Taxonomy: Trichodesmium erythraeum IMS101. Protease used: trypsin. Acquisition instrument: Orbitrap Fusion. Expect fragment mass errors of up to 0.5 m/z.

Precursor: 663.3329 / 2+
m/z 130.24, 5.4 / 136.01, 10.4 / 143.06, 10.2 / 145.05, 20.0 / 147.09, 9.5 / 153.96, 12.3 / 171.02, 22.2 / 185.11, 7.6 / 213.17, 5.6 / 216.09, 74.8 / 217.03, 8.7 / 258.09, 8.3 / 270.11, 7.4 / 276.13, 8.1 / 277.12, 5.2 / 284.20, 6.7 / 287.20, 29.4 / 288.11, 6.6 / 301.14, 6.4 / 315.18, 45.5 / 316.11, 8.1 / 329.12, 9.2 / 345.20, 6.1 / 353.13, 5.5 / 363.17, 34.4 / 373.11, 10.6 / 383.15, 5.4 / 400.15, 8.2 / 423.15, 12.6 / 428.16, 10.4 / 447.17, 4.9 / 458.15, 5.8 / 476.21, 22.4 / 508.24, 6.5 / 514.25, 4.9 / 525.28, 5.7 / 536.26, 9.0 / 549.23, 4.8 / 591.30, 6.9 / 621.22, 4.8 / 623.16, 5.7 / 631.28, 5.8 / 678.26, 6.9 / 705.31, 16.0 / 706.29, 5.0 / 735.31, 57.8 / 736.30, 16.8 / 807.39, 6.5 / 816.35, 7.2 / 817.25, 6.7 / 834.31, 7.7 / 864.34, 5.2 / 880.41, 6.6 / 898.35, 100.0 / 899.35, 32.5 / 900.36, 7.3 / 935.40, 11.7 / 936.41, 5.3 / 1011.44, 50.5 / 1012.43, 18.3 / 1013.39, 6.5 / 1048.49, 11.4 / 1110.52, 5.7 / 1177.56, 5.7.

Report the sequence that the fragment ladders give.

The precursor appears at m/z 663.3329 with charge 2+; its neutral mass is 1324.651 Da.

y series (read from the C-terminus; start 19.018, water plus a proton):
y1 147.09: +128.07 = K/Q
y2 276.13: +129.04 = E
y3 363.17: +87.04 = S
y4 476.21: +113.04 = L/I
y6 678.26: +202.05 = a gap that fits A + M, or D + S, or T + T (order open)
y7 735.31: +57.05 = G
y8 898.35: +163.04 = Y
y9 1011.44: +113.09 = L/I
y10 1110.52: +99.08 = V
Spacing between the final y ion and MH+: 215.14 = a gap that fits K/Q + S, or N + T (order open)

Stepping through the b ions from the N-terminus, beginning from a proton (1.007):
b2 145.05: +144.04 = a gap that fits G + S (order open)
b3 216.09: +71.04 = A
b4 315.18: +99.09 = V
b5 428.16: +112.98 = L/I

Putting the steps together: [144.04]AVLYG[202.05]LSE(K/Q). This is not a full sequence. L stands for leucine or isoleucine, which have the same mass.

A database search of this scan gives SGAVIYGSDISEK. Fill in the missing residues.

- SG: calculated 144.053, observed 144.04
- SD: calculated 202.059, observed 202.05
Peptide mass: 1324.651 Da (calculated).

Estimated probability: 99%
Identified fragments:
898.35,y8
216.09,b3
735.31,y7
1011.44,y9
315.18,b4
363.17,y3
899.35,y8 13C
287.20,a4
476.21,y4
145.05,b2
1012.43,y9 13C
736.30,y7 13C
935.40,a10
136.01,imm. Y
428.16,b5
147.09,y1
258.09,y2-18
400.15,a5
276.13,y2
678.26,y6
880.41,y8-18
345.20,y3-18
631.28,b7-17
458.15,y4-18
1110.52,y10